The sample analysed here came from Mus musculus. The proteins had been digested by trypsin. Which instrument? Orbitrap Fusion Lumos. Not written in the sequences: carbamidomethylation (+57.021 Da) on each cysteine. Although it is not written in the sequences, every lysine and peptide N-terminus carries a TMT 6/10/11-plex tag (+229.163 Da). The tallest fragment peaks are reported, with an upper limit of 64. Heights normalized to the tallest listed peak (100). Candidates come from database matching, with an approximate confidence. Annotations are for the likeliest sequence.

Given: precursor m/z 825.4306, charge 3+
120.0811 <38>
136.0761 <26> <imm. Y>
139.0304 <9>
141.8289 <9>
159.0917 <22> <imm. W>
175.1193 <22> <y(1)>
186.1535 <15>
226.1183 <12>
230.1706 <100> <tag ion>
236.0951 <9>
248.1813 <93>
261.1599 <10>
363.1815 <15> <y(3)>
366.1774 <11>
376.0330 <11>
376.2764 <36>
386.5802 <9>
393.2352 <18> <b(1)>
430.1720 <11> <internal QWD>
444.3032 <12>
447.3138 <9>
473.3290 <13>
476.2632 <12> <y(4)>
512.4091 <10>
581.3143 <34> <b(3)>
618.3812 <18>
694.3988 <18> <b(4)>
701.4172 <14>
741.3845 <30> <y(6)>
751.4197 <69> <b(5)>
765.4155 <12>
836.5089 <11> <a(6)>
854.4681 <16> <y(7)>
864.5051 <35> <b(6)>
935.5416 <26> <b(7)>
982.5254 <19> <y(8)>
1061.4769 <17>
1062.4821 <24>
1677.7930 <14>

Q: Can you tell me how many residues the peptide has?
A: Residues: 19.

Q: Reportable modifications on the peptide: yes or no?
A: Negative.

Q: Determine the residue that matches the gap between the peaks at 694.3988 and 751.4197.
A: Observed 57.0209, residue mass 57.0215, matched to glycine (G).

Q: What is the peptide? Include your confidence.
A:
1) YSTIGLAQQWDQLHQLGMR [0.90]

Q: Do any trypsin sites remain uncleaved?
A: No site was missed.

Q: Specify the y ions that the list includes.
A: y1, y3, y4, y6, y7 and y8.

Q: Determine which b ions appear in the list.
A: b1, b3, b4, b5, b6 and b7.

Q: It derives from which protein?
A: Spectrin alpha chain, erythrocytic 1 (Spta1, P08032), residues 2229 to 2247.